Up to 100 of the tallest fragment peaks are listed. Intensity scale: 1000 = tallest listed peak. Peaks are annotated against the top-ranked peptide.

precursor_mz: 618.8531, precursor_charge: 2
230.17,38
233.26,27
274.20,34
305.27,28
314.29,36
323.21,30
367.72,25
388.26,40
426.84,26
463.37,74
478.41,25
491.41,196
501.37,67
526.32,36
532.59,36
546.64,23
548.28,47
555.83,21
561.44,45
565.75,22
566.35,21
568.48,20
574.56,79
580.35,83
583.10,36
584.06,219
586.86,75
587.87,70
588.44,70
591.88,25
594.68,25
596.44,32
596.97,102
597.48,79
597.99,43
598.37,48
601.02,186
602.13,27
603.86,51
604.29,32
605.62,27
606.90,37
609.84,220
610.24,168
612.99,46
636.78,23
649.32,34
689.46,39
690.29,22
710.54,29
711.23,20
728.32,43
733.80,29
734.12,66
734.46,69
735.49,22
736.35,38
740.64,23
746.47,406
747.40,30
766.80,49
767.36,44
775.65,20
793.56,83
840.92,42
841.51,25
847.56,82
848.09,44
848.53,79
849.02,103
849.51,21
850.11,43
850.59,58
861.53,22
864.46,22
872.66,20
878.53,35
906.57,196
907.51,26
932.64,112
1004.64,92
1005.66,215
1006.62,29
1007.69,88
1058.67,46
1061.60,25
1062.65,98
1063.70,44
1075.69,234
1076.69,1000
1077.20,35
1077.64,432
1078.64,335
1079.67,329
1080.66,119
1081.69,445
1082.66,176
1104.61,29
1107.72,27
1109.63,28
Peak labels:
- 314.29: y3-NH3
- 463.37: a1
- 491.41: b1
- 501.37: y5
- 588.44: y6
- 609.84: p-H2O^2+
- 689.46: y7
- 690.29: y7 M+1
- 746.47: y8
- 747.40: y8 M+1
- 793.56: b5
- 906.57: b6
- 907.51: b6 M+1
- 1005.66: b7
- 1006.62: b7 M+1
- 1062.65: b8
- 1063.70: b8 M+1
Top candidate: (+304.21)-WGTSGLVGR
Est. probability: 0.99
Monoisotopic mass: 1235.6947 Da
Error: -2.5 ppm
Share of listed intensity explained: 22%
Cleavages seen: 8 of 8
From protein: Myoferlin (MYOF, Q9NZM1)
Order not fixed by the main ion series: none

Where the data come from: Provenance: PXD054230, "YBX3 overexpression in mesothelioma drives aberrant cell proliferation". Sample: Homo sapiens. Sample conditions: material: cultured cells; extract: OOPS interface (RNA-bound proteins); mixed conditions: mesothelioma patient-derived cell lines 7T, 8T, 13T and healthy primary control cells. Protein digestion was performed with trypsin. Precursors were fragmented using CID; instrument: Orbitrap Fusion Lumos. MS2 resolution: low (0.5 m/z tolerance).